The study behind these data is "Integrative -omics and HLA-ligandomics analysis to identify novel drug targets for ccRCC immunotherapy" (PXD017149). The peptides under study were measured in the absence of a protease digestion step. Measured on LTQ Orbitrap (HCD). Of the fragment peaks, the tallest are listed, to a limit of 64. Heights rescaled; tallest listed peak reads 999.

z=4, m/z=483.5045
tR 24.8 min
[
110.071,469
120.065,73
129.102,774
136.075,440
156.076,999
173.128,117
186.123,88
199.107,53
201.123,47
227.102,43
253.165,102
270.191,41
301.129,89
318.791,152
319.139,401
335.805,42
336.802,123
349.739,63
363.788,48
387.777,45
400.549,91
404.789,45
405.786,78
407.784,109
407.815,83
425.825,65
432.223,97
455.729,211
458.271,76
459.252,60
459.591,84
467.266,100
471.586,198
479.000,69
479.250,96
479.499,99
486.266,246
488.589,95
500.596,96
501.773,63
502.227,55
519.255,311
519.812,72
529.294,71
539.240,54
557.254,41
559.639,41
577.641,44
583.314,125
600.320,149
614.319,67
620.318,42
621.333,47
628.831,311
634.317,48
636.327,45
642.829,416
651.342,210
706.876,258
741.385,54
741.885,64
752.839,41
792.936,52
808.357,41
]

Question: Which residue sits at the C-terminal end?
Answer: Residue: histidine (H).

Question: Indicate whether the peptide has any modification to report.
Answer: No, none to report.

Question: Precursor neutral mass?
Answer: Neutral mass: 1929.989 Da; formula: (m/z − 1.00728) × 4.

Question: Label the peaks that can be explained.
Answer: [(156.076, "y(1)+ +H"), (319.139, "y(2)+ +Y"), (432.223, "y(3)+ +L"), (519.255, "y(4)+ +S"), (270.191, "b(2)+ +IR"), (486.266, "b(4)+ +SE"), (467.266, "b(7)++ +YKR"), (614.319, "b(9)++ +MY"), (642.829, "b(10)++ +G"), (706.876, "b(11)++ +K"), (471.586, "b(11)+++"), (500.596, "b(12)+++ +S"), (301.129, "y(2)-H2O+"), (253.165, "b(2)-NH3+"), (634.317, "b(10)-NH3++"), (741.385, "b(12)-H2O++"), (741.885, "b(12)-NH3++"), (458.271, "a(4)+"), (479.000, "prec-H2O++++"), (479.250, "prec-NH3++++"), (173.128, "internal SL-CO"), (186.123, "internal GK"), (201.123, "internal SL"), (110.071, "imm(H)"), (136.075, "imm(Y)"), (479.499, "prec-NH3++++ isotope")]

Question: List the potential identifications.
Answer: IRSEYKRMYGKSLYH
Probability: 99%
Lower-ranked matches: none

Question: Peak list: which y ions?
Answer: y1, y2, y3 and y4.

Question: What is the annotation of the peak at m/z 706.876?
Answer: The peak at m/z 706.876 comes from b(11)++, that is, the first 11 residues (IRSEYKRMYGK), charge 2+.

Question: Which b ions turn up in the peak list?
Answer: b2, b4, b7, b9, b10, b11 and b12.